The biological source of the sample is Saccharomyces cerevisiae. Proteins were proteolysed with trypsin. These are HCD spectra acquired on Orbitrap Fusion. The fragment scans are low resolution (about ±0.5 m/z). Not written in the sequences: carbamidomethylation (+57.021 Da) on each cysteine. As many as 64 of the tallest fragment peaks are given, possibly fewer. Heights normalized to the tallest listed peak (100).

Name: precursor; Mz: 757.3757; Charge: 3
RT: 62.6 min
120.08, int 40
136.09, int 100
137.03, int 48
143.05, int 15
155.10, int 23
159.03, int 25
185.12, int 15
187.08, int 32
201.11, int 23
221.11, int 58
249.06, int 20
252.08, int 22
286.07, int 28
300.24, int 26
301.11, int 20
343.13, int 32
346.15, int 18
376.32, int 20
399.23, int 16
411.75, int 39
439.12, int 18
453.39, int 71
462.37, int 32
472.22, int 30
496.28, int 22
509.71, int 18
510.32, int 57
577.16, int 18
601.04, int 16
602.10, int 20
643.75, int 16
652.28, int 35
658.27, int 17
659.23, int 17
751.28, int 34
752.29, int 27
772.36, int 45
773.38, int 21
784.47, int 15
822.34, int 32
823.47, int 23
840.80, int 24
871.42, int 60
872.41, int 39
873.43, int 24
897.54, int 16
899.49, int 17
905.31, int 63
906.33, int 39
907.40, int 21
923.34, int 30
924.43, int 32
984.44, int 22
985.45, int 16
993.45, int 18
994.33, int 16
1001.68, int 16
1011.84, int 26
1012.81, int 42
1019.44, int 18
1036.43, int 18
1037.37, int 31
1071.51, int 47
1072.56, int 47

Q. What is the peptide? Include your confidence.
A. {"HNPTSDVATLYSLVNWESTK(+8.01)": 0.99}

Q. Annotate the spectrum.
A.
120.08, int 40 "unassigned"
136.09, int 100 "Y immonium"
137.03, int 48 "unassigned"
143.05, int 15 "unassigned"
155.10, int 23 "y1"
159.03, int 25 "W immonium"
185.12, int 15 "unassigned"
187.08, int 32 "unassigned"
201.11, int 23 "unassigned"
221.11, int 58 "unassigned"
249.06, int 20 "unassigned"
252.08, int 22 "b2"
286.07, int 28 "unassigned"
300.24, int 26 "unassigned"
301.11, int 20 "unassigned"
343.13, int 32 "y3"
346.15, int 18 "unassigned"
376.32, int 20 "b7++"
399.23, int 16 "unassigned"
411.75, int 39 "b8++"
439.12, int 18 "unassigned"
453.39, int 71 "unassigned"
462.37, int 32 "b9++"
472.22, int 30 "y4"
496.28, int 22 "unassigned"
509.71, int 18 "b10-H2O++"
510.32, int 57 "unassigned"
577.16, int 18 "unassigned"
601.04, int 16 "unassigned"
602.10, int 20 "unassigned"
643.75, int 16 "b12++"
652.28, int 35 "b6"
658.27, int 17 "y5"
659.23, int 17 "unassigned"
751.28, int 34 "b7"
752.29, int 27 "unassigned"
772.36, int 45 "y6"
773.38, int 21 "y6 isotope"
784.47, int 15 "unassigned"
822.34, int 32 "b8"
823.47, int 23 "unassigned"
840.80, int 24 "unassigned"
871.42, int 60 "y7"
872.41, int 39 "y7 isotope"
873.43, int 24 "unassigned"
897.54, int 16 "unassigned"
899.49, int 17 "unassigned"
905.31, int 63 "unassigned"
906.33, int 39 "unassigned"
907.40, int 21 "unassigned"
923.34, int 30 "b9"
924.43, int 32 "unassigned"
984.44, int 22 "y8"
985.45, int 16 "y8 isotope"
993.45, int 18 "unassigned"
994.33, int 16 "unassigned"
1001.68, int 16 "unassigned"
1011.84, int 26 "unassigned"
1012.81, int 42 "unassigned"
1019.44, int 18 "b10-NH3"
1036.43, int 18 "b10"
1037.37, int 31 "unassigned"
1071.51, int 47 "y9"
1072.56, int 47 "unassigned"

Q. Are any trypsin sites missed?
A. Zero.

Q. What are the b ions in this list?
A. b2, b6, b7, b8, b9, b10 and b12.

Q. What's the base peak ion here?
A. At m/z 136.09: Y immonium, corresponding to the immonium ion of tyrosine.